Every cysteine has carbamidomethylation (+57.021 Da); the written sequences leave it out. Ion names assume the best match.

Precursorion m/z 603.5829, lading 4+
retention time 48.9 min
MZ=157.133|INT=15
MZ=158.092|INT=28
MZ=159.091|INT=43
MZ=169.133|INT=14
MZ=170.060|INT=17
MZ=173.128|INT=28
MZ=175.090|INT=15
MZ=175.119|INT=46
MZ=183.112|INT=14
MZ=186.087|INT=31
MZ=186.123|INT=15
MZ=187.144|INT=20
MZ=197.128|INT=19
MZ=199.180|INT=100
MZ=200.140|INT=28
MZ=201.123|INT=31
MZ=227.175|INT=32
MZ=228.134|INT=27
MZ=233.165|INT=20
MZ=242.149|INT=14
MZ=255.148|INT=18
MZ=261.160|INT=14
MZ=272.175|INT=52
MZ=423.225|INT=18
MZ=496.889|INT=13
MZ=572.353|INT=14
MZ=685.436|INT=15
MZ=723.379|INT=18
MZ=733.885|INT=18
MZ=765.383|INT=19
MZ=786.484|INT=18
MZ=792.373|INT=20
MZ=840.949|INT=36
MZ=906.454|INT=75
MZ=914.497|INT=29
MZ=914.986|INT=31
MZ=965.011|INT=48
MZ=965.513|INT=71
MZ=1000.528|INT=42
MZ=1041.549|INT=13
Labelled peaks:
| m/z | ion |
|---|---|
| 175.119 | y1 +R |
| 572.353 | y5 |
| 685.436 | y6 +I |
| 786.484 | y7 +T |
| 733.885 | y12++ |
| 840.949 | y14++ +TI |
| 914.497 | y15++ +F |
| 965.011 | y16++ +T |
| 1000.528 | y17++ +A |
| 227.175 | b2 +II |
| 158.092 | y1-NH3 |
| 199.180 | a2 |
| 965.513 | y16++ M+1 |
Top candidate: IINAATFTIEREEHTIGNILR, 0.99
Mods: none
Formula: C106H175N31O33
Intensity explained: 44%
Backbone bonds with an ion: 10 of 20
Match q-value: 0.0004
Neutral mass: 2410.302 Da
Stretches of unproven order: N3-A4, T8-I9, E10-H14, G17-L20

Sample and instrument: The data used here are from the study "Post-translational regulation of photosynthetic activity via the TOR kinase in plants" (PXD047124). Sample source (organism): Nicotiana benthamiana. Sample details: material: leaf; treatment: AZD-8055 (TOR inhibitor); dose: 10 µM. Protease used: trypsin. Acquisition: HCD on Q Exactive.